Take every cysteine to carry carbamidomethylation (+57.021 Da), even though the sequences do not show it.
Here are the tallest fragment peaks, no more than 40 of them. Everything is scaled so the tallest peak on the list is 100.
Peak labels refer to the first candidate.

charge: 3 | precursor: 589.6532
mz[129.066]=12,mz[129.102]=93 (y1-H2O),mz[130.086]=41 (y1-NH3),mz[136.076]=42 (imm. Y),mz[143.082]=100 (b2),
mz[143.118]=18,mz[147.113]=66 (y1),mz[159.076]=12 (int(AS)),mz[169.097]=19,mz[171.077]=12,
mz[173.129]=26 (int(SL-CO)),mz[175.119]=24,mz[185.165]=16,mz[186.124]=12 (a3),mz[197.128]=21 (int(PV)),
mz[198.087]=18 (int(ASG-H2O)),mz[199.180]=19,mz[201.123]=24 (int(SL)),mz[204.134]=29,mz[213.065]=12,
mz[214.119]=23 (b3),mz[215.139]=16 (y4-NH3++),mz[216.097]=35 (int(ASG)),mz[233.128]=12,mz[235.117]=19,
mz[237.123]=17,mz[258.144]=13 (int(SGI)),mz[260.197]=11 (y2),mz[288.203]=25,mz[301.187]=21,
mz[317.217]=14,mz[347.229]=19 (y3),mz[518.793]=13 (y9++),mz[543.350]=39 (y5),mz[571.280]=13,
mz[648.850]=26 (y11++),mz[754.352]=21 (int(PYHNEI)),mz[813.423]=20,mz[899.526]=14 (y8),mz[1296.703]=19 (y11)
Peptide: AAASGIPYHNEIPVSLK - 99%
Modifications: none | Molecular formula: C80H127N21O24 | Explained intensity: 70% | Protein's organism: Taeniopygia guttata | Measured neutral mass: 1765.938 Da | Residues the ladder does not order: S4-I6, P7-Y8, N10-I12, P13-V14

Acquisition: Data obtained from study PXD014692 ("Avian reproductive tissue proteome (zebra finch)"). Material from Taeniopygia guttata was analysed. The sample: run type: fraction series; extract: RIPA buffer protein extract, SDS-PAGE in-gel tryptic digest. Enzyme: trypsin. Mass spectrometer: Q Exactive. Fragmentation method: HCD.